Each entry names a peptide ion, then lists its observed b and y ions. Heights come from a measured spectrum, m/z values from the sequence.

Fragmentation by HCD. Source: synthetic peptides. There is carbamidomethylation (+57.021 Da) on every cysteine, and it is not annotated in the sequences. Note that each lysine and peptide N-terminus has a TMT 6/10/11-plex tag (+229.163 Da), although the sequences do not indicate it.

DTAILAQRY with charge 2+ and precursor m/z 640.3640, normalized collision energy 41
182.0812 5 y1
338.1823 7 y2
345.1971 26 b1
446.2448 21 b2
466.2408 4 y3
517.2819 83 b3
537.2780 6 y4
549.8271 3 b8++
630.3660 100 b4
650.3621 7 y5
743.4501 47 b5
763.4461 4 y6
814.4872 19 b6
834.4832 8 y7
935.5309 30 y8
942.5458 9 b7

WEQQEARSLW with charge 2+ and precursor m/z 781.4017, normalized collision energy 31
205.0972 25 y1
318.1812 12 y2
416.2495 40 b1
545.2921 59 b2
561.3143 8 y4
579.2987 53 b7++
622.8147 33 b8++
632.3515 100 y5
673.3507 36 b3
679.3568 60 b9++
761.3940 15 y6
801.4092 40 b4
889.4526 19 y7
930.4518 89 b5
1001.4890 31 b6
1017.5112 46 y8
1146.5538 56 y9
1157.5901 3 b7

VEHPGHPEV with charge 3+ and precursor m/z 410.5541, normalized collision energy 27
118.0863 7 y1
247.1288 4 y2
298.1737 31 b3++
318.1610 21 y6++
329.2386 4 b1
344.1816 43 y3
346.7001 2 b4++
375.2108 9 b5++
443.7403 100 b6++
458.2812 64 b2
481.2405 2 y4
492.2667 2 b7++
538.2620 4 y5
556.7880 17 b8++
595.3401 52 b3
635.3148 23 y6
749.4144 16 b5
886.4733 1 b6

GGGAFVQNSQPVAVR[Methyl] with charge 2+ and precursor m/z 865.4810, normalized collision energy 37
189.1346 100 y1
287.1917 20 b1
288.2030 10 y2
344.2131 12 b2
359.2401 10 y3
401.2346 24 b3
472.2717 54 b4
555.3613 27 y5
619.3401 80 b5
683.4199 7 y6
693.8781 17 y13++
718.4086 52 b6
770.4519 8 y7
846.4671 29 b7
884.4948 11 y8
960.5101 12 b8
1012.5534 17 y9
1047.5421 11 b9
1111.6218 7 y10
1175.6007 15 b10
1258.6902 4 y11
1386.7488 7 y13
1443.7703 7 y14

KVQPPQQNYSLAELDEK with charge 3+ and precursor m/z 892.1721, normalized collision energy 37
294.2177 19 b1++
343.7519 25 b2++
376.2757 31 y1
407.7812 100 b3++
456.3076 23 b4++
504.8340 4 b5++
505.3183 48 y2
568.8632 22 b6++
587.4281 63 b1
620.3453 22 y3
632.8925 12 b7++
686.4965 33 b2
689.9140 12 b8++
733.4293 17 y4
771.4457 3 b9++
814.5551 66 b3
862.4719 13 y5
911.6078 2 b4
933.5090 17 y6
1046.5931 6 y7
1133.6251 8 y8
1136.7192 4 b6
1296.6885 3 y9
1378.8207 1 b8
1410.7314 2 y10

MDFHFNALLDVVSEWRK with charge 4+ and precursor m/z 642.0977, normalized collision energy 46
359.7317 9 y3++
361.2107 9 b1
376.2757 16 y1
380.6861 23 b4++
454.2203 4 b5++
467.7690 2 y5++
476.2376 100 b2
511.2418 12 b6++
517.3032 2 y6++
546.7604 6 b7++
566.8375 10 y7++
623.3060 59 b3
680.8929 4 y9++
718.4562 4 y3
737.4350 2 y10++
760.3650 12 b4
772.9536 2 y11++
934.5308 4 y5
1033.5992 2 y6
1132.6676 2 y7
1247.6946 2 y8

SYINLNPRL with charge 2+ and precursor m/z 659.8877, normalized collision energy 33
132.1019 3 y1
288.2030 3 y2
317.2022 58 b1
385.2558 54 y3
480.2656 49 b2
499.2987 17 y4
593.3496 55 b3
612.3828 16 y5
707.3926 86 b4
726.4257 38 y6
820.4766 53 b5
839.5098 26 y7
934.5195 100 b6
1002.5731 32 y8
1031.5723 5 b7

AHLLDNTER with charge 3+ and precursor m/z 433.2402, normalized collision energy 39
175.1190 19 y1
219.6367 15 b2++
276.1788 3 b3++
301.2073 45 b1
304.1616 3 y2
390.2343 2 b5++
405.2092 4 y3
438.2662 100 b2
519.2521 23 y4
551.3503 10 b3
634.2791 24 y5
747.3632 14 y6
860.4472 1 y7

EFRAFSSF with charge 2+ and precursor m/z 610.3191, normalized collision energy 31
166.0863 62 y1
253.1183 69 y2
340.1503 11 y3
359.2128 48 b1
367.2133 15 b4++
440.7476 21 b5++
484.2636 41 b6++
487.2187 5 y4
506.2812 15 b2
527.7796 77 b7++
662.3823 7 b3
714.3569 16 y6
861.4254 100 y7
880.4879 8 b5
967.5199 5 b6
1054.5519 5 b7

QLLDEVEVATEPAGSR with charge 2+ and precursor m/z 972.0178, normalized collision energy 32
175.1190 15 y1
262.1510 3 y2
319.1725 6 y3
358.2288 82 b1
390.2096 1 y4
471.3128 54 b2
487.2623 100 y5
584.3969 35 b3
616.3049 9 y6
699.4238 76 b4
717.3526 11 y7
788.3897 24 y8
828.4664 37 b5
887.4581 28 y9
927.5349 27 b6
1016.5007 23 y10
1056.5775 40 b7
1115.5691 21 y11
1155.6459 23 b8
1226.6830 16 b9
1244.6117 45 y12
1327.7307 6 b10
1359.6387 31 y13
1456.7733 16 b11
1472.7228 25 y14
1585.8068 25 y15
1768.9166 3 b15

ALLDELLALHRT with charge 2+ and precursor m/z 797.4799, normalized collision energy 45
276.1666 15 y2
301.2073 100 b1
413.2256 14 y3
414.2914 51 b2
526.3096 5 y4
527.3754 21 b3
597.3467 8 y5
642.4024 65 b4
710.4308 5 y6
771.4450 78 b5
823.5148 7 y7
884.5291 53 b6
952.5574 18 y8
997.6131 19 b7
1067.5844 5 y9
1068.6503 10 b8
1180.6685 5 y10
1293.7526 3 y11